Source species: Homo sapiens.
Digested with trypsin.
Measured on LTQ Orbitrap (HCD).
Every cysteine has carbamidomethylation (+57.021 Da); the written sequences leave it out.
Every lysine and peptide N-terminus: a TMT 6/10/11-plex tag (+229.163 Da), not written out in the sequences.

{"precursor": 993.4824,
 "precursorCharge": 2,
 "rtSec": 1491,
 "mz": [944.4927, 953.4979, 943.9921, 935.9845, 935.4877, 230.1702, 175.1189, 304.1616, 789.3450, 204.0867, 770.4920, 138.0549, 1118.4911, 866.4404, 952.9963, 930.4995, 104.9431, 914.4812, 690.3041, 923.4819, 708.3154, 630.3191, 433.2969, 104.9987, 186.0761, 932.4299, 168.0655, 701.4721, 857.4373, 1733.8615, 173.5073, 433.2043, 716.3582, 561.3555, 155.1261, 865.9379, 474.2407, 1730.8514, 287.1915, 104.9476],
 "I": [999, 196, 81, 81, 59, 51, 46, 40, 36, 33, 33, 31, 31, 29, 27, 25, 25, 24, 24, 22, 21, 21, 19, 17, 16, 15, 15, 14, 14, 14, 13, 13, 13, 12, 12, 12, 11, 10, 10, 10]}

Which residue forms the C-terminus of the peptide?
It is arginine (R).

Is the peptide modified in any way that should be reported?
Yes, namely phosphorylation on S4.

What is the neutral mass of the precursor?
Computed: 1984.950 Da. Method: (m/z − 1.00728) × 2.

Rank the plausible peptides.
GGKS[Phospho]GELEQEEER (prob. 99%)

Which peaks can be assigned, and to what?
175.12 y(1), 230.17 cleaved tag, 287.19 b(1), 304.16 y(2), 433.20 y(3), 690.30 y(5), 701.47 b(3), 770.49 b(4)-H3PO4, 857.44 b(12)-H3PO4++, 932.43 y(7), 944.49 p-H3PO4++, 1118.49 y(9)